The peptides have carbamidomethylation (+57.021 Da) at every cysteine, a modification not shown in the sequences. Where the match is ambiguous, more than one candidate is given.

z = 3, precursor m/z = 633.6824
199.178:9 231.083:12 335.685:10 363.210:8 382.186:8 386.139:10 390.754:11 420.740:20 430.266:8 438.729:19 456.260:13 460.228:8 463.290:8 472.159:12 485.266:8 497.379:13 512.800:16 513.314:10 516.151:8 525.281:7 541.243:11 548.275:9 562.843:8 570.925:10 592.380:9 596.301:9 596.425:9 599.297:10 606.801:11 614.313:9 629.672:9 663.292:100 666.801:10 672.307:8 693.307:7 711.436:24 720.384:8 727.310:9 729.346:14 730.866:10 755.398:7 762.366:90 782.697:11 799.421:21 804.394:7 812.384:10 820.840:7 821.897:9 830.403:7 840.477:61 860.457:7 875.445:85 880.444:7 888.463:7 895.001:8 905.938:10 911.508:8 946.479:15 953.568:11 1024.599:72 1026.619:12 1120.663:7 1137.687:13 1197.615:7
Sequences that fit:
1. LLKGLADELALVDADTNK | 90%
Monoisotopic mass: 1898.0361 Da
Mass error: -5.6 ppm
Bond coverage: 7 of 17
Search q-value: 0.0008
Species: Mus musculus
Cleavage: one end was not made by the enzyme
Order taken from the database: L1-D7, A14-K18
What each peak is: {"548.28": "y5", "663.29": "y6 +D", "762.37": "y7 +V", "875.45": "y8 +L", "946.48": "y9 +A", "711.44": "b7", "840.48": "b8 +E", "420.74": "b8++", "953.57": "b9 +L", "1024.60": "b10 +A", "512.80": "b10++", "1137.69": "b11 +L", "1120.66": "b11-NH3", "199.18": "a2"}

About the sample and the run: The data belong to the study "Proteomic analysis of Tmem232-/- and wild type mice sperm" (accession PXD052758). Sample species: Mus musculus. Experimental condition: material: sperm from caudal epididymis; time: 8 weeks old; multiplexed genotypes: Tmem232 knockout and wild type. Proteolysis was carried out with trypsin. MS/MS acquired on timsTOF Pro. Processing: isotope clusters collapsed and converted to charge 1; other peaks left as measured.